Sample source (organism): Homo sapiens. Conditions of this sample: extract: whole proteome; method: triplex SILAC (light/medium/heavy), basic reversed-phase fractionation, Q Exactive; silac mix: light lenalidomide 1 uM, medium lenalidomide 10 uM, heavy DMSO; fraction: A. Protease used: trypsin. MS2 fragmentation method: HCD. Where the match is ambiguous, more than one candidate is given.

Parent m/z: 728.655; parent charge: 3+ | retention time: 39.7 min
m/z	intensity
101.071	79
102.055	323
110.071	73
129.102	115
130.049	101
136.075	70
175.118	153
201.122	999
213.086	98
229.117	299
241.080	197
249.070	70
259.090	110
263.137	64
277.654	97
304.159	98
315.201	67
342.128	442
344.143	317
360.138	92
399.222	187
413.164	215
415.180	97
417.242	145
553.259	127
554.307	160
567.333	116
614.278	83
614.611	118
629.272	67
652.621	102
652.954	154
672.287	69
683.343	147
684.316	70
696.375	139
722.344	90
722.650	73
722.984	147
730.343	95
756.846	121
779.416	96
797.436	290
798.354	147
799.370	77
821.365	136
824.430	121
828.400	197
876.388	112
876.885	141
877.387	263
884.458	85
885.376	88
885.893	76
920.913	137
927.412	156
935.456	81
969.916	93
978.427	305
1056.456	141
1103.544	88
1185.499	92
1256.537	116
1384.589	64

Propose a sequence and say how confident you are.
#1 DLDAQEKQAEEEDEHLER [very strong]

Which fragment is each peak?
101.07: imm. Q; 102.06: imm. E; 110.07: imm. H; 175.12: y1; 201.12: a2; 229.12: b2; 241.08: internal EE-18; 259.09: internal EE; 277.65: y4(2+); 304.16: y2; 344.14: b3; 415.18: b4; 417.24: y3; 614.28: y15(3+); 614.61: y15(3+) isotope; 652.62: y16(3+); 652.95: y16(3+) isotope; 683.34: y5; 722.65: parent-18(3+); 722.98: parent-17(3+); 756.85: y12(2+); 821.37: y13(2+); 876.39: y14-18(2+); 876.89: y14-17(2+); 877.39: y14-17(2+) isotope; 920.91: y15(2+); 927.41: y7; 969.92: y16-17(2+); 978.43: y16(2+); 1056.46: y8; 1185.50: y9; 1256.54: y10; 1384.59: y11